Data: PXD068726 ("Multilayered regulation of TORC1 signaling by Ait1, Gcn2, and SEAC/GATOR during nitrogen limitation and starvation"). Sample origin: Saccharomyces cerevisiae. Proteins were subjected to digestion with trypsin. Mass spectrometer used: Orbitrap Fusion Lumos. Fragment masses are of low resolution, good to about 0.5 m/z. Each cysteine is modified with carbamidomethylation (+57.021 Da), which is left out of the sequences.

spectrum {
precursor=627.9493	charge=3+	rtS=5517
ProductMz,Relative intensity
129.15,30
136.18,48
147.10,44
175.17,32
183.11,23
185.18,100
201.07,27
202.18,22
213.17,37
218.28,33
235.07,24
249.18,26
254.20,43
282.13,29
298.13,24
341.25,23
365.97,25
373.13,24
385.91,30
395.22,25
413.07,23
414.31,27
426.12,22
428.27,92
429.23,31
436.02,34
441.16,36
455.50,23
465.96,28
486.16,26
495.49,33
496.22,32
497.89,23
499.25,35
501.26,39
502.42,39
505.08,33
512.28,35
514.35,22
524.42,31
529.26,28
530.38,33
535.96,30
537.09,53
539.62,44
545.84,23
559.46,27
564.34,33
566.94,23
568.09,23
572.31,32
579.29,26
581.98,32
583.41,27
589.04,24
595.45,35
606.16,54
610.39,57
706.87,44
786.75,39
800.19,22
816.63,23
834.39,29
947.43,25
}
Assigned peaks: 129.15 -> a1, 175.17 -> y1, 254.20 -> b2, 505.08 -> y4, 524.42 -> b9^2+, 539.62 -> y9^2+, 581.98 -> b10^2+, 595.45 -> prec-H3PO4^3+, 606.16 -> y5, 786.75 -> y13^2+, 834.39 -> y7, 947.43 -> y8
Sequences that fit:
* RPGS(+79.97)PNDMIDLTSQDR (confident)
Modified residues: phosphorylation on S4 | Formula: C72H121N24O31PS | Precursor mass error: +9.2 ppm | Matched intensity: 20% | Cleavages seen: 9 of 15 | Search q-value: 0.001 | Neutral mass: 1880.826 Da | Stretches of unproven order: R1-P2, S4-D7, S13-D15